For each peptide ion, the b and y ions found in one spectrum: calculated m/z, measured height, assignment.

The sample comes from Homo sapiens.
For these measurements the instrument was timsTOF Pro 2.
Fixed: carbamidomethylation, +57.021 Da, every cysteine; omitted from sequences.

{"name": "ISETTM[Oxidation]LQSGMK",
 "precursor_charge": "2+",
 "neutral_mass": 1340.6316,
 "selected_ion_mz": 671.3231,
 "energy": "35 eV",
 "ions": [[278.153,698,"y2"],[330.166,833,"b3"],[335.175,703,"y3"],[422.207,935,"y4"],[431.214,892,"b4"],[532.261,532,"b5"],[550.265,585,"y5"],[663.349,489,"y6"],[679.297,693,"b6"],[810.385,634,"y7"],[911.432,999,"y8"],[920.439,387,"b8"],[1012.480,806,"y9"],[1141.523,349,"y10"],[1228.555,328,"y11"]]}

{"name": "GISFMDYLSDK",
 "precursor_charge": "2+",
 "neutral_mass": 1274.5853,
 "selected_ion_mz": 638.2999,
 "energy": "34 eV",
 "ions": [[349.172,766,"y3"],[462.256,695,"y4"],[625.319,999,"y5"],[740.346,502,"y6"],[871.387,756,"y7"],[1018.455,634,"y8"],[1105.487,456,"y9"]]}

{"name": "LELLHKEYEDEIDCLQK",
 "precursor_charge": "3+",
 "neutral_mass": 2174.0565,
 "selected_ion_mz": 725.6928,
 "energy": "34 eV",
 "ions": [[356.218,999,"b3"],[388.255,451,"y3"],[510.737,444,"y8^2"],[548.286,427,"y4"],[635.819,454,"b10^2"],[663.313,491,"y5"],[700.341,599,"b11^2"],[734.456,343,"b6"],[756.883,481,"b12^2"],[776.397,474,"y6"],[785.359,434,"y12^2"],[814.396,394,"b13^2"],[853.888,468,"y13^2"],[894.411,185,"b14^2"],[910.430,471,"y14^2"],[950.953,471,"b15^2"],[966.972,579,"y15^2"],[1020.467,121,"y8"]]}